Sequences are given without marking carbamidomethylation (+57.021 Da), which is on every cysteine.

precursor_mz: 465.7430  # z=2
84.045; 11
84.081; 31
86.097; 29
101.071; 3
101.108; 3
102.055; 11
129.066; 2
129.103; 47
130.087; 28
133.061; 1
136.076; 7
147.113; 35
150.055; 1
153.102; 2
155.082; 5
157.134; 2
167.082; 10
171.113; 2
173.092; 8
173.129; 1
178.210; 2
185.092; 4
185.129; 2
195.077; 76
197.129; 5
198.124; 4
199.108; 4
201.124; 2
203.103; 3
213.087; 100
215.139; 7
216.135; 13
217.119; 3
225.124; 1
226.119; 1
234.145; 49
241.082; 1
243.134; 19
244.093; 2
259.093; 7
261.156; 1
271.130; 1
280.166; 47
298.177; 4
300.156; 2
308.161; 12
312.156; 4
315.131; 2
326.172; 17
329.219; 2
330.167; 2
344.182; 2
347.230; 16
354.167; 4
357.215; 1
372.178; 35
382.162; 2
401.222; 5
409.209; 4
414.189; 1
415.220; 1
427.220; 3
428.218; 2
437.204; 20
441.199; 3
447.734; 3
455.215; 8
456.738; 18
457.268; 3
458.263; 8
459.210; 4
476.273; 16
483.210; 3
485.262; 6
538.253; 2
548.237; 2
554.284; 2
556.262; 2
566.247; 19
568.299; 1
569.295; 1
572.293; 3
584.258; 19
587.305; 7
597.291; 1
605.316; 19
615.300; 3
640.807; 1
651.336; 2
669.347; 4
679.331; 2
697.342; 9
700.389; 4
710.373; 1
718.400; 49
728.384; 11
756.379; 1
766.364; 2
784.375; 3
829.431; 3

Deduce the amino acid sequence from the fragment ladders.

The precursor at m/z 465.7430, charge 2+, has a neutral mass of 929.471 Da.

In the y series, reading runs from the C-terminus and begins at water plus a proton (19.018):
y1 147.113: +128.095 = K
y2 234.145: +87.032 = S
y4 476.273: +242.128 = a gap that may be E + L/I, or K + N (this step gives no order)
y5 605.316: +129.043 = E
y6 718.400: +113.084 = L/I
Gap between the last y ion and the whole peptide (MH+): 212.08 = a gap that may be D + P (this step gives no order)

b series read N-terminus first; origin at a proton (1.007):
b2 213.087: +212.080 = a gap that may be D + P (this step gives no order)
b3 326.172: +113.085 = L/I
b4 455.215: +129.043 = E
b5 568.299: +113.084 = L/I
b6 697.342: +129.043 = E
b7 784.375: +87.033 = S
Step from the last b ion to MH+ less water: 128.09 = K

Putting the steps together: <gap 212.080>LELESK. This is not a full sequence. L is written for L/I.

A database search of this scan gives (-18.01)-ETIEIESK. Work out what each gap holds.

212.080: (-18.01)-ET, 212.080 by calculation
Calculated mass 929.471 Da; observed 929.471 Da.

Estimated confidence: 99%
Fragment annotation: y1 147.113; y2 234.145; y4 476.273; y5 605.316; y6 718.400; b2 213.087; b3 326.172; b4 455.215; b5 568.299; b6 697.342; b7 784.375; y1-H2O 129.103; y1-NH3 130.087; y2-H2O 216.135; y2-NH3 217.119; y4-H2O 458.263; y5-H2O 587.305; y6-H2O 700.389; y7-H2O 2+ 401.222; b2-H2O 195.077; b3-H2O 308.161; b4-H2O 437.204; b6-H2O 679.331; b7-H2O 766.364; a1 84.045; a2 185.092; a3 298.177; a4 427.220; a6 669.347; a7 756.379; prec-H2O 2+ 456.738; internal-TI-H2O 197.129; internal-TI 215.139; internal-IE-H2O 225.124; internal-IE 243.134; internal-IES-H2O 312.156; internal-IES 330.167; internal-TIE 344.182; internal-EIE-H2O 354.167; internal-EIE 372.178; internal-TIEI 457.268; internal-EIES 459.210; internal-IEIE 485.262; K-NH3 immonium 84.081; L/I immonium 86.097; K immonium 101.108; E immonium 102.055; a4 M+1 428.218